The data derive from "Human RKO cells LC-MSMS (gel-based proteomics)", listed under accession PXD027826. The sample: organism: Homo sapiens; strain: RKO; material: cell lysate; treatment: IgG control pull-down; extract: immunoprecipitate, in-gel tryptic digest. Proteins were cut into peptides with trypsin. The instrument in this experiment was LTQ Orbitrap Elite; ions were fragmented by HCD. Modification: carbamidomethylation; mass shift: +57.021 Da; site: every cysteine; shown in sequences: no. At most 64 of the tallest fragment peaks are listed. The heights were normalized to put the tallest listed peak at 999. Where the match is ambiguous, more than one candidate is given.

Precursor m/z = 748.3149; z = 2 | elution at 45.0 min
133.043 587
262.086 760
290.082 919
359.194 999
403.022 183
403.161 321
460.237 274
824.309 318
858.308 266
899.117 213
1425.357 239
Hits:
- CEICGPDGFTPDK, 90%
PTMs: only the fixed ones
Chemical formula: C62H94N16O23S2
Theoretical neutral mass: 1494.6119 Da
Cleavages seen: 4 of 12
Observed mass: 1494.615 Da
Order not shown by the fragments: C1-E2, C4-F9, P11-K13
Annotated peaks:
133.043 → a1
262.086 → a2
290.082 → b2
359.194 → y3
403.161 → b3
460.237 → y4